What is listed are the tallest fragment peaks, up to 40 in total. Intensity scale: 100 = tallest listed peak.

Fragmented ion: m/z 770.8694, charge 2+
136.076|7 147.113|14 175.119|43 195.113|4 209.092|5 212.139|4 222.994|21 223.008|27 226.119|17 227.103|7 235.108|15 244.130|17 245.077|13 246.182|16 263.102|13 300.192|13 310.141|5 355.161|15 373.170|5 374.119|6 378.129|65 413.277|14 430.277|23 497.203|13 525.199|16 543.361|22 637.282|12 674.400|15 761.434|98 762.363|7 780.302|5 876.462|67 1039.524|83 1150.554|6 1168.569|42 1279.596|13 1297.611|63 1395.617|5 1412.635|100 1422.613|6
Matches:
1. KDEEYDSMLGVVR | very strong
Theoretical neutral mass: 1539.7239 Da
Share of listed intensity explained: 72%
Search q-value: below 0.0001
Observed mass: 1539.724 Da
Order taken from the database: G10-V12
Assigned peaks:
immonium Y	136.076
y1	175.119
b2-H2O	226.119
b2-NH3	227.103
b2	244.130
DE internal	245.077
b3-H2O	355.161
b3	373.170
DEE internal	374.119
y4	430.277
y5	543.361
y6	674.400
y7	761.434
prec-NH3++	762.363
b6	780.302
y8	876.462
y9	1039.524
y10-H2O	1150.554
y10	1168.569
y11-H2O	1279.596
y11	1297.611
y12-NH3	1395.617
y12	1412.635

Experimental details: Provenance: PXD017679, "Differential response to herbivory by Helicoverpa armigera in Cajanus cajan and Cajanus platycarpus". Sample organism: Cajanus cajan. Conditions of this sample: material: leaf. The protease used was trypsin. Which instrument? Q Exactive HF.